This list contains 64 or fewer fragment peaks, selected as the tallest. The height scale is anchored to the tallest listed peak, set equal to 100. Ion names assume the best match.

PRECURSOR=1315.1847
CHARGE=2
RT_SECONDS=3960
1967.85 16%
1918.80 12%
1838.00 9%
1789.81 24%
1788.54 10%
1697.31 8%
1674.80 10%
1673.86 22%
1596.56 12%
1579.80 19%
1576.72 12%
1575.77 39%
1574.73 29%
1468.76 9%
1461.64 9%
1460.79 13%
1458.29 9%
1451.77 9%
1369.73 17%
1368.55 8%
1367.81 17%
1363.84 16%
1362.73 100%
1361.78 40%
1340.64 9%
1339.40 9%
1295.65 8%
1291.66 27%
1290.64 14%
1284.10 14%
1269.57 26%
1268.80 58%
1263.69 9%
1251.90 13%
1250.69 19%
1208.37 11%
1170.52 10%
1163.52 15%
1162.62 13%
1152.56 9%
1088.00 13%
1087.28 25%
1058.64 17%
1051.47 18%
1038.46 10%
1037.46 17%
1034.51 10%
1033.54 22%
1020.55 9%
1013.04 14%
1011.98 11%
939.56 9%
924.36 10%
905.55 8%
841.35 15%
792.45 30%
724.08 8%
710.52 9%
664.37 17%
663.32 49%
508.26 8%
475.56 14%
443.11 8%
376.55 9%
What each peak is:
y4	663.32
y4 iso1	664.37
y5	792.45
b8	841.35
y6	905.55
y7	1033.54
y7 iso1	1034.51
b10-H2O	1037.46
b10-H2O iso1	1038.46
y17(2+)	1058.64
y18(2+)	1087.28
b11-NH3	1152.56
y8	1162.62
y20(2+)	1208.37
y9	1290.64
y10	1361.78
y11	1460.79
y11 iso1	1461.64
y12	1574.73
b15-NH3	1579.80
y13	1673.86
y13 iso1	1674.80
b17	1838.00
Best hit: ITLEGPTEDVNVAQEQIEGMVK(tmt) (secure)
Chemical formula: C110[13C]4H190N27[15N]O40S
Calculated monoisotopic mass: 2628.3519 Da
Mass error: +1.1 ppm
Matched intensity: 38%
Backbone bonds with an ion: 14 of 21
Species: Homo sapiens
Precursor neutral mass: 2628.355 Da
Residues whose order the peaks leave open: I1-T2, L3-E4, P6-E8, G19-K22

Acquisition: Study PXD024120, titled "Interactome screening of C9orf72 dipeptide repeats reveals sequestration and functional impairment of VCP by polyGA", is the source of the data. The sample analysed here came from Homo sapiens. Experimental condition: strain: HEK293T; material: cells; extract: streptavidin pull-down of biotinylated proteins; mixed conditions: BioID2 alone, BioID2-polyGP, -polyGA, -polyPA, -polyGR, -polyPR, pools. Digested with trypsin. Instrument and fragmentation method: Orbitrap Fusion Lumos, CID. Fragment masses are of low resolution, good to about 0.5 m/z.